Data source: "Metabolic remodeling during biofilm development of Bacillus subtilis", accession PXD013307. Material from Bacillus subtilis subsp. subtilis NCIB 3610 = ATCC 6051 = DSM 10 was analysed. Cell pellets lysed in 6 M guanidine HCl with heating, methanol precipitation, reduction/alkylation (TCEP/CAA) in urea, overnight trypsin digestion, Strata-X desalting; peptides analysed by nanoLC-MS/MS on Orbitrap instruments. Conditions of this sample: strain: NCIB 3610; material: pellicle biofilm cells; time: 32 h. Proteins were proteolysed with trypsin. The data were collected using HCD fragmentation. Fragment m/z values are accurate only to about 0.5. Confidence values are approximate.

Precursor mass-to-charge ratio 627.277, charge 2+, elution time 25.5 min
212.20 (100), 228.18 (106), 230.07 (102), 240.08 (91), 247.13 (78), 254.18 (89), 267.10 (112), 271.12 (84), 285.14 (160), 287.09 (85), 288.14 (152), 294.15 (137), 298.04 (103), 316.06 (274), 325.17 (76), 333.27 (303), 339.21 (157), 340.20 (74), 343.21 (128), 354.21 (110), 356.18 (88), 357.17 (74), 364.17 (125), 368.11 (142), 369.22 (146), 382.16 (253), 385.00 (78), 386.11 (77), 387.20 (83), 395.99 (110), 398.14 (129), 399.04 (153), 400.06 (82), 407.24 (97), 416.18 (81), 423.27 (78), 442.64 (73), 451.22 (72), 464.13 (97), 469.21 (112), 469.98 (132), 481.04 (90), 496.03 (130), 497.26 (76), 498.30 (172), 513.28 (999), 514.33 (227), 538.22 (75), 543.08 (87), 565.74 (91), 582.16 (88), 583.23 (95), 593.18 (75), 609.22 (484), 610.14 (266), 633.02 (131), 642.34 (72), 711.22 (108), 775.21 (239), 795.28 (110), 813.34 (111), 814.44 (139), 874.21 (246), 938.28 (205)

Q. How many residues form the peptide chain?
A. Its length is 10 residues.

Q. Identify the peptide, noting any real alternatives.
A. DAEYM(+15.99)DPQLR
Estimated probability: 0.95

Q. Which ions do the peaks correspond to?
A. y2 (288.14); y3 (416.18); y4 (513.28); y6 (775.21); b3 (316.06); y2-NH3 (271.12); b3-H2O (298.04); a4 (451.22); y7 or a8 (938.28); y4 M+1 (514.33)

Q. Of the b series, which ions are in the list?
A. b3.